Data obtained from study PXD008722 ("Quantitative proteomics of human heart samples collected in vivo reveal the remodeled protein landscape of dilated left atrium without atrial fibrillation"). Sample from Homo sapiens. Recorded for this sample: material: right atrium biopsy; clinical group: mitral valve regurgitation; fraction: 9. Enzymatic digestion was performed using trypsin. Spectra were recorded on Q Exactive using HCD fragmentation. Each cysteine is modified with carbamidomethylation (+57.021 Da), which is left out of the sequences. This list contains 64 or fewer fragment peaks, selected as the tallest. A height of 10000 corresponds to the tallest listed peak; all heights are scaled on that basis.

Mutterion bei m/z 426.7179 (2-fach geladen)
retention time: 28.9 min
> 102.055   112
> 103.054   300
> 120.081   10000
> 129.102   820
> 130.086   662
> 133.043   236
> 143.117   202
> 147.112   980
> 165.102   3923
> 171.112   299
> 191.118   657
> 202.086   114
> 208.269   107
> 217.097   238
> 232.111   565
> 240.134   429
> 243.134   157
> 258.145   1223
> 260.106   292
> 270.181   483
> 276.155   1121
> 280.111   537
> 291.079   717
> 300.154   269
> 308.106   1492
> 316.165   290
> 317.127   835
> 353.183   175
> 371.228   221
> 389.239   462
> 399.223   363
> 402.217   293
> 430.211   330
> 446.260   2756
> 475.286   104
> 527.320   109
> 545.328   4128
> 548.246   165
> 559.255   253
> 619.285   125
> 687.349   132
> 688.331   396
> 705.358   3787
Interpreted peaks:
147.112,y1 +K
276.155,y2 +Q(deam)
389.239,y3 +L
446.260,y4 +G
545.328,y5 +V
705.358,y6 +C
353.183,y6(2+)
308.106,b2 +FC
129.102,y1-H2O
130.086,y1-NH3
258.145,y2-H2O
371.228,y3-H2O
688.331,y6-NH3
280.111,a2
143.117,internal GL-CO
171.112,internal GL
232.111,internal CV-CO
243.134,internal LQ(deam)
260.106,internal CV
270.181,internal VGL
300.154,internal GLQ(deam)
317.127,internal CVG
399.223,internal VGLQ(deam)
430.211,internal CVGL
120.081,imm F
133.043,imm C(cam)
Ranking: {"FCVGLQ(deam)K": "99%"}
Elemental formula: C38H61N9O11S; Mass error: +0.1 ppm; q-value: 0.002; Protein match: Creatine kinase M-type (CKM, P06732); Precursor neutral mass: 851.421 Da